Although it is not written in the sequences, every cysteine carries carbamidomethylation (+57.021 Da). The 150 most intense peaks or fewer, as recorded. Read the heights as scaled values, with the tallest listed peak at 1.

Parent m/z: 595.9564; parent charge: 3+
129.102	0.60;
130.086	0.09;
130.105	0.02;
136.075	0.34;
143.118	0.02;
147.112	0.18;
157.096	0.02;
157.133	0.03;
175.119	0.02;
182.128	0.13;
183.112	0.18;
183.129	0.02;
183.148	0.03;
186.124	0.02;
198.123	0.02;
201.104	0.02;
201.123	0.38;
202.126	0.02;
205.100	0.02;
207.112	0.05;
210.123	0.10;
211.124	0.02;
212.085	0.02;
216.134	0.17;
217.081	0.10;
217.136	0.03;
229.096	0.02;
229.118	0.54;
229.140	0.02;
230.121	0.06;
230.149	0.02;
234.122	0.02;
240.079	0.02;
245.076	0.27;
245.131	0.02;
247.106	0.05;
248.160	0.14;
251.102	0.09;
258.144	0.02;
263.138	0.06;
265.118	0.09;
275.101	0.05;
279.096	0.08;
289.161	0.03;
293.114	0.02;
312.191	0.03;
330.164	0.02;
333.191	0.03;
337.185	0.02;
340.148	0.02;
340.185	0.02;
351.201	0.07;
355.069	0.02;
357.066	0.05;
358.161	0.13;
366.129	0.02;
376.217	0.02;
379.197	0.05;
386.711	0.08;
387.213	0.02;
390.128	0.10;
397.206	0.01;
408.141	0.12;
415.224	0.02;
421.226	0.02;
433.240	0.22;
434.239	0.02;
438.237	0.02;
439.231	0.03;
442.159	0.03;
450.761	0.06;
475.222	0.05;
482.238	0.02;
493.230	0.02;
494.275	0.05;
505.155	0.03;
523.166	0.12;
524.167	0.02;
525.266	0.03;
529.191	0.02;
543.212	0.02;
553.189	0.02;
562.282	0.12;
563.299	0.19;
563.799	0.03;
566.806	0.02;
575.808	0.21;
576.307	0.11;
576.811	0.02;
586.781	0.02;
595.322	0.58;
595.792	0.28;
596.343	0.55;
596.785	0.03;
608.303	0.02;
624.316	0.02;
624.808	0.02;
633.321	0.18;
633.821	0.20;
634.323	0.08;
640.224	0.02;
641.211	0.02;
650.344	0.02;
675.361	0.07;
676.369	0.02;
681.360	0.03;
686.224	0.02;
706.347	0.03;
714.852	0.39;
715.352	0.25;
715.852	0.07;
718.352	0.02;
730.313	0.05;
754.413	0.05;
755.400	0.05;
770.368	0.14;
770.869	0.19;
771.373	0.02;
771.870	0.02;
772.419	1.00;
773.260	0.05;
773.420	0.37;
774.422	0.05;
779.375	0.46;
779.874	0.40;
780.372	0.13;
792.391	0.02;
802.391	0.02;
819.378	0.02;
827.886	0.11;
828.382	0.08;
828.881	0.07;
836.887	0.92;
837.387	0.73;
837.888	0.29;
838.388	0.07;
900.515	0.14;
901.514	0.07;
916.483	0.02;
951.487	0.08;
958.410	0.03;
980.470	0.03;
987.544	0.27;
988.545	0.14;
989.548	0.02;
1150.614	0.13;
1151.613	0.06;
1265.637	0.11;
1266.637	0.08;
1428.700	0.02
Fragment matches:
ion	m/z
y7	772.419
y14++	836.887
y14++ isotope	837.387
y1-H2O	129.102
b2	229.118
y13++	779.375
y13++ isotope	779.874
y12++	714.852
a2	201.123
y7 isotope	773.420
immonium Y	136.075
y14++ 2nd isotope	837.888
y9	987.544
internal-DE	245.076
y12++ isotope	715.352
y4	433.240
y10++	575.808
y11++ isotope	633.821
y13-H2O++ isotope	770.869
y1	147.112
y11++	633.321
internal-SK	216.134
y2	248.160
y8	900.515
y13-H2O++	770.368
y9 isotope	988.545
b3	358.161
y10	1150.614
y13++ 2nd isotope	780.372
internal-DEY	408.141
internal-DEYD	523.166
y5	562.282
y10++ isotope	576.307
y14-H2O++	827.886
y11	1265.637
internal-DE-CO	217.081
internal-DEY-H2O	390.128
internal-YS	251.102
y1-NH3	130.086
internal-EY-CO	265.118
y7++	386.711
y11++ 2nd isotope	634.323
y11 isotope	1266.637
internal-YD	279.096
y14-H2O++ isotope	828.382
y8 isotope	901.514
y6	675.361
y12++ 2nd isotope	715.852
y14-H2O++ 2nd isotope	828.881
y14++ 3rd isotope	838.388
y8++	450.761
y10 isotope	1151.613
b2 isotope	230.121
y7 2nd isotope	774.422
y9++	494.275
internal-YSK	379.197
y7-H2O	754.413
internal-EY-H2O	275.101
internal-PLEGQ	525.266
internal-YDY	442.159
internal-SK isotope	217.136
y12	1428.700
y7++ isotope	387.213
internal-DYS	366.129
y2-H2O	230.149
y10++ 2nd isotope	576.811
a2 isotope	202.126
y11-H2O++	624.316
y10-H2O++	566.806
internal-PLE	340.185
y4 isotope	434.239
y9 2nd isotope	989.548
internal-DEYD isotope	524.167
a3	330.164
y6 isotope	676.369
y11-NH3++	624.808
y13-H2O++ 2nd isotope	771.373
y1-H2O isotope	130.105
internal-YDYS	529.191
y13-H2O++ 3rd isotope	771.870
b3-H2O	340.148
internal-SK-H2O	198.123
y3	376.217
internal-EY	293.114
internal-PLEG	397.206
Top hit: IDEYDYSKPLEGQTK
How sure: 99%
Close rivals: none in contention
PTMs: none
Chemical formula: C79H120N18O29
Theoretical neutral mass: 1784.8469 Da
Matched intensity: 77%
Bond coverage: 14 of 14
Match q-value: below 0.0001
Taxon: Nezara viridula
Order not fixed by the main ion series: none

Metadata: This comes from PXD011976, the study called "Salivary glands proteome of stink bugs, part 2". The specimen is from Nezara viridula. The sample: material: salivary glands; sex and stage: mature female; extract: soluble protein extract, trypsin digest. Peptides were generated by digestion with trypsin. Measurements were performed with Q Exactive Plus as the instrument.